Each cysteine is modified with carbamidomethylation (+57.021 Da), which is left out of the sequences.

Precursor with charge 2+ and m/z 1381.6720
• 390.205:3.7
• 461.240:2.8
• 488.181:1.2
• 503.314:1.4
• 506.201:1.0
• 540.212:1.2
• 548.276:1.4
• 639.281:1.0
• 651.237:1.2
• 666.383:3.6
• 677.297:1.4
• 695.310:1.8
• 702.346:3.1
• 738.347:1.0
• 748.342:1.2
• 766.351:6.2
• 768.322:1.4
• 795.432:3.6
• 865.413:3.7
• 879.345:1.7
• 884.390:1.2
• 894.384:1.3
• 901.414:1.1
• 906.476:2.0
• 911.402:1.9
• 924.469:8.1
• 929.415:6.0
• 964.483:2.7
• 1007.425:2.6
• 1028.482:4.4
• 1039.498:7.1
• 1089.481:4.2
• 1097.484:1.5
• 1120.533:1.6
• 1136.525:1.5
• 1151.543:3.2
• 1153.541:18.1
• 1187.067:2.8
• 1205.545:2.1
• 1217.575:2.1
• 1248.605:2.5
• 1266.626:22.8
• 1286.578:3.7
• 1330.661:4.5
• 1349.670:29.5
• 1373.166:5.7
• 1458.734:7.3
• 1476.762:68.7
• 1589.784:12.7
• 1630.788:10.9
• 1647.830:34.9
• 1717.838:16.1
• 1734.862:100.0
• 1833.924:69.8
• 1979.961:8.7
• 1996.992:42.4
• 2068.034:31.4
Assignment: FLEASM[Oxidation]AYVSGNPILNDEEYDKLK (confidence 99%)
Elemental formula: C123H188N28O42S; Mass error: +5.0 ppm; Explained intensity: 92%; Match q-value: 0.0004
Peak labels: y4 = 503.314, y5 = 666.383, y6 = 795.432, y7 = 924.469, y8 = 1039.498, y9 = 1153.541, y10 = 1266.626, y12 = 1476.762, y14 = 1647.830, y15 = 1734.862, y16 = 1833.924, y17 = 1996.992, y18 = 2068.034, y20^2 = 1151.543, y21^2 = 1187.067, b3 = 390.205, b4 = 461.240, b5 = 548.276, b6 = 695.310, b7 = 766.351, b8 = 929.415, b9 = 1028.482, b12 = 1286.578, y9-NH3 = 1136.525, y10-H2O = 1248.605, y12-H2O = 1458.734, y14-NH3 = 1630.788, y15-NH3 = 1717.838, y17-NH3 = 1979.961, b6-H2O = 677.297, b7-CH4SO = 702.346, b7-H2O = 748.342, b8-CH4SO = 865.413, b8-H2O = 911.402, b9-CH4SO = 964.483, a7 = 738.347, a8 = 901.414, precursor-CH4SO^2 = 1349.670, precursor-NH3^2 = 1373.166

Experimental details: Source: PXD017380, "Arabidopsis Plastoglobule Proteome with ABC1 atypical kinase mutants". Sample: Arabidopsis thaliana. Sample conditions: strain: Col-0; time: 2.5 weeks growth; medium: soil, 16 hour photoperiod. Proteins were cut into peptides with trypsin. Instrument used: Q Exactive.